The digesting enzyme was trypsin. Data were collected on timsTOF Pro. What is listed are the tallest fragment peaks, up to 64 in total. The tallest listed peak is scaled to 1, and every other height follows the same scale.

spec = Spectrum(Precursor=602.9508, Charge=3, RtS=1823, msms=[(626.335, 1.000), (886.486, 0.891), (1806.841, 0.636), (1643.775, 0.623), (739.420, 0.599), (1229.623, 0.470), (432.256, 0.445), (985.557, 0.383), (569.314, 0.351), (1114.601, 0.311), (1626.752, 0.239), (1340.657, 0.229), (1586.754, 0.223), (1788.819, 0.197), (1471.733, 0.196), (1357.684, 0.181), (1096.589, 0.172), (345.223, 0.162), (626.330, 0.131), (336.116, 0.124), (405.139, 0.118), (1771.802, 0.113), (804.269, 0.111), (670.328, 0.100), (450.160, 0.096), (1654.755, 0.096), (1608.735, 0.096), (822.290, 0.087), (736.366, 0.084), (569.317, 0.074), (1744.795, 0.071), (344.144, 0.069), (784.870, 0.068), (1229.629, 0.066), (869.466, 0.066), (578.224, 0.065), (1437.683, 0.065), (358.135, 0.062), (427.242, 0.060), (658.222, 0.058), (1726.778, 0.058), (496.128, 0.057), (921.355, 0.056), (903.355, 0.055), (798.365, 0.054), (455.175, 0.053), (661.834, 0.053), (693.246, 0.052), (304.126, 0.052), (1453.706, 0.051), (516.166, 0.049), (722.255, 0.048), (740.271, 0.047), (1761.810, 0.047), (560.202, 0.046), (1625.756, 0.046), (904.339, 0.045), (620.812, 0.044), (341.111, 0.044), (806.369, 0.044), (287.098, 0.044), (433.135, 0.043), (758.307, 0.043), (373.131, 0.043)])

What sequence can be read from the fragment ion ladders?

A precursor at m/z 602.9508 with charge 3+ means a neutral mass of 1805.831 Da.

In the y series, reading runs from the C-terminus and begins at water plus a proton (19.018):
y ion 345.223: +326.205 = a gap, not read here
y ion 432.256: +87.033 = S
y ion 569.317: +137.061 = H
y ion 626.335: +57.018 = G
y ion 739.420: +113.085 = L/I
y ion 886.486: +147.066 = F
y ion 985.557: +99.071 = V
y ion 1114.601: +129.044 = E
y ion 1229.629: +115.028 = D
y ion 1357.684: +128.055 = Q
y ion 1471.733: +114.049 = N
y ion 1586.754: +115.021 = D
y ion 1643.775: +57.021 = G
Delta mass, final y ion to intact peptide (MH+): 163.06 = Y

b series, reading in from the N-terminus, initial value a proton (1.007):
b ion 336.116: +335.109 = a gap, not read here
b ion 450.160: +114.044 = N
b ion 578.224: +128.064 = Q
b ion 693.246: +115.022 = D
b ion 822.290: +129.044 = E
b ion 921.355: +99.065 = V

What the steps support is YGDNQDEVFLGHS[gap 326.205]; they leave the rest open. Any L could be I.

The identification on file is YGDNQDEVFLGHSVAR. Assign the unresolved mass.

The gap of 326.205 is VAR, calculated 326.207.
Peptide mass: 1805.833 Da (calculated).

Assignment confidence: 0.99
Assigned peaks:
345.223,y3 +VAR
432.256,y4 +S
569.317,y5 +H
626.335,y6 +G
739.420,y7 +L
886.486,y8 +F
985.557,y9 +V
1114.601,y10 +E
1229.629,y11 +D
1357.684,y12 +Q
1471.733,y13 +N
736.366,y13^2
1586.754,y14 +D
1643.775,y15 +G
336.116,b3 +YGD
450.160,b4 +N
578.224,b5 +Q
693.246,b6 +D
822.290,b7 +E
921.355,b8 +V
869.466,y8-17
1096.589,y10-18
1340.657,y12-17
1453.706,y13-18
784.870,y14-18^2
1625.756,y15-18
1626.752,y15-17
433.135,b4-17
560.202,b5-18
804.269,b7-18
903.355,b8-18
904.339,b8-17
1806.841,precursor
287.098,internal-GDN
344.144,internal-DEV
358.135,internal-DNQ